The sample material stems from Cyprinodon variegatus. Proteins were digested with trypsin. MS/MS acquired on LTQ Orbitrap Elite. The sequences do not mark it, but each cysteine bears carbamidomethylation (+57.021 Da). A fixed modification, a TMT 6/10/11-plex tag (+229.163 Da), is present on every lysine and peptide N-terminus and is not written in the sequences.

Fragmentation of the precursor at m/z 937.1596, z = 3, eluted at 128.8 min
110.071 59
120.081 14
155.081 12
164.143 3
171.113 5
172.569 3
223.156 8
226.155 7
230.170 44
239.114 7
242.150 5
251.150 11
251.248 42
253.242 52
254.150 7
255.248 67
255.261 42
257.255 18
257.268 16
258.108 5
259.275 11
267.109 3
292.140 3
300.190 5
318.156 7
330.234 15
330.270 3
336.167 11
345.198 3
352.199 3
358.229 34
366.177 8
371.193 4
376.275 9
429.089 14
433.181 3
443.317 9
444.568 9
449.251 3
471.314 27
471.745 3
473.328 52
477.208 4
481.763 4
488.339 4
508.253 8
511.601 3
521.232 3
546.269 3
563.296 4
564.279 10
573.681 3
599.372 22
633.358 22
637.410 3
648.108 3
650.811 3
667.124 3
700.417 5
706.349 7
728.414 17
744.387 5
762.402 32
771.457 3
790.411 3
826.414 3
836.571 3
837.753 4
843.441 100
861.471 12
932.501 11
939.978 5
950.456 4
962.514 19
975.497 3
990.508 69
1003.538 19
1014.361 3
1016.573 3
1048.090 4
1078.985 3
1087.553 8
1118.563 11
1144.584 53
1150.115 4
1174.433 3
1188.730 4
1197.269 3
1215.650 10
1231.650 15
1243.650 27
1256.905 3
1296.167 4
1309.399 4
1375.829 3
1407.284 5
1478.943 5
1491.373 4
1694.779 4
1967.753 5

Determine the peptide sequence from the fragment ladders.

For the precursor at m/z 937.1596 in charge state 3+, the neutral mass is 2808.457 Da.

For the y series, read from the C-terminus and start from water plus a proton (19.018):
y1 376.275: +357.257 = K(+229.16)
y2 473.328: +97.053 = P
y3 633.358: +160.030 = C(+57.02)
y4 762.402: +129.044 = E
y5 861.471: +99.069 = V
y6 932.501: +71.030 = A
y7 1003.538: +71.037 = A
y8 1118.563: +115.025 = D
y9 1231.650: +113.087 = L/I
Taking the last y ion from MH+ leaves 1577.81 = an unresolved gap

Take a proton (1.007) as the start and read the b series from the N-terminus:
b1 358.229: +357.222 = Q with the terminal +229.16
b2 471.314: +113.085 = L/I
b3 599.372: +128.058 = Q
b4 728.414: +129.042 = E
b5 843.441: +115.027 = D
b6 990.508: +147.067 = F
b7 1087.553: +97.045 = P
b8 1144.584: +57.031 = G
b9 1243.650: +99.066 = V

Joining the ladders at b 1243.650 and y 1231.650: 335.17 = an unresolved gap

These steps get as far as QLQEDFPGV<gap 335.17>LDAAVECPK, leaving the gaps open. Read L as L or I.

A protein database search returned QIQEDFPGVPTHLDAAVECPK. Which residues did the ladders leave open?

The gap of 335.17 is PTH, calculated 335.159.
Its calculated mass is 2808.452 Da, and the precursor gives 2808.457.

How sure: very high, 99%
Identified fragments:
- 376.275: y1 +K
- 473.328: y2 +P
- 633.358: y3 +C
- 762.402: y4 +E
- 861.471: y5 +V
- 932.501: y6 +A
- 1003.538: y7 +A
- 1118.563: y8 +D
- 1231.650: y9 +L
- 358.229: b1 +Q
- 471.314: b2 +I
- 599.372: b3 +Q
- 728.414: b4 +E
- 843.441: b5 +D
- 990.508: b6 +F
- 1087.553: b7 +P
- 1144.584: b8 +G
- 1243.650: b9 +V
- 744.387: y4-H2O
- 975.497: y16-NH3 2+
- 826.414: b5-NH3
- 330.234: a1
- 443.317: a2
- 700.417: a4
- 962.514: a6
- 1215.650: a9
- 155.081: internal PG
- 171.113: internal AV
- 223.156: internal HL-CO
- 239.114: internal TH
- 242.150: internal IQ
- 251.150: internal HL
- 254.150: internal PGV
- 258.108: internal QE
- 318.156: internal PTH-H2O
- 336.167: internal PTH
- 352.199: internal THL
- 366.177: internal HLD
- 371.193: internal IQE
- 449.251: internal PTHL
- 564.279: internal PTHLD
- 110.071: immonium H
- 120.081: immonium F
- 230.170: cleaved tag